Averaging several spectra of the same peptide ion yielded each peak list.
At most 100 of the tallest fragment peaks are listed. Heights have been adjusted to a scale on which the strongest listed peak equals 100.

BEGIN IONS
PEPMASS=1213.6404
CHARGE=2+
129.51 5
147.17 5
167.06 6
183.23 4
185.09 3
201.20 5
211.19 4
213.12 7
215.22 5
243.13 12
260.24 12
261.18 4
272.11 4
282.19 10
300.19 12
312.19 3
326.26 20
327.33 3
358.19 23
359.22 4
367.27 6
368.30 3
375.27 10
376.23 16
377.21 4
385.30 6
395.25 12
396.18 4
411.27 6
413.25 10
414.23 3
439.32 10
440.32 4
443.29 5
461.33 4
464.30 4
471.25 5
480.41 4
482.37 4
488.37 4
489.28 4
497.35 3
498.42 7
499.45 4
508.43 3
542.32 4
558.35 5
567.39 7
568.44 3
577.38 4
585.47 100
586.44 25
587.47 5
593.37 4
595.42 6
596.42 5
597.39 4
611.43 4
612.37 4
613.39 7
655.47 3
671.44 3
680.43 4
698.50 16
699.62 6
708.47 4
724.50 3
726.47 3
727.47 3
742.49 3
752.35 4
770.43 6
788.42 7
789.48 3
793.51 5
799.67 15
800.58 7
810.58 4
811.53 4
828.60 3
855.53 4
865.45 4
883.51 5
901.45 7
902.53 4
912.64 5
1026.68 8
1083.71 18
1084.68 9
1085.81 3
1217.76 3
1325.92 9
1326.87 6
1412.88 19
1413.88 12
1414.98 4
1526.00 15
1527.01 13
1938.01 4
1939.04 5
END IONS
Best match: EMDLPDSILSLEGNITLPLDLK [0.99]
Modified residues: none; Molecular formula: C107H180N24O37S; Theoretical neutral mass: 2425.2662 Da; Cleavages seen: 17 of 21
What each peak is: 147.17 y1, 243.13 b2-H2O, 260.24 y2, 261.18 b2, 358.19 b3-H2O, 375.27 y3, 376.23 b3, 377.21 b3 M+1, 461.33 a4, 471.25 b4-H2O, 488.37 y4, 489.28 b4, 558.35 a5, 567.39 y5-H2O, 585.47 y5, 680.43 y6-H2O, 698.50 y6, 699.62 y6 M+1, 770.43 b7-H2O, 788.42 b7, 789.48 b7 M+1, 799.67 y7, 800.58 y7 M+1, 883.51 b8-H2O, 901.45 b8, 902.53 b8 M+1, 912.64 y8, 1026.68 y9, 1083.71 y10, 1084.68 y10 M+1, 1325.92 y12, 1326.87 y12 M+1, 1412.88 y13, 1413.88 y13 M+1, 1526.00 y14, 1527.01 y14 M+1, 1939.04 b18

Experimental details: Species: Zea mays. The experiment used HCD for fragmentation. Fragment masses are of low resolution, good to about 0.5 m/z.